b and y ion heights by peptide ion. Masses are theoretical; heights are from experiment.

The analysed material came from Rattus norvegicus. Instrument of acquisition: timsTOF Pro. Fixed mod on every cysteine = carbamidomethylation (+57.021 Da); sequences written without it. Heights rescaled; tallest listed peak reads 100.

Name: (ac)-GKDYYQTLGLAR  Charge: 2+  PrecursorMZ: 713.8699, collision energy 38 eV
228.134 50 b2
343.161 40 b3
416.262 100 y4
506.225 30 b4
529.346 35 y5
630.393 71 y6
758.452 35 y7
921.515 66 y8
1084.579 49 y9
1199.605 21 y10

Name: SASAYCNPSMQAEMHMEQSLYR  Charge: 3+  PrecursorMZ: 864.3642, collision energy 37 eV
317.146 86 b4
480.209 88 b5
538.298 52 y4
597.773 28 y9++
640.240 52 b6
697.813 100 y11++
754.282 53 b7
761.842 19 y12++
827.363 10 y13++
870.879 59 y14++
919.405 62 y15++
976.427 68 y16++
1056.442 28 y17++
1063.499 37 y8
1137.974 54 y18++
1173.492 65 y19++
1217.008 50 y20++
1323.582 32 y10
1394.619 43 y11

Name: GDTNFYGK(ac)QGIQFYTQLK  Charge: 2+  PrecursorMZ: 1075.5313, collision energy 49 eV
388.146 15 b4
388.255 34 y3
489.303 45 y4
535.215 43 b5
652.366 100 y5
698.278 40 b6
755.299 41 b7
799.435 29 y6
925.405 7 b8
927.493 52 y7
1040.578 41 y8
1053.464 39 b9
1097.599 38 y9
1110.485 15 b10
1223.569 25 b11
1225.658 45 y10
1452.785 45 y12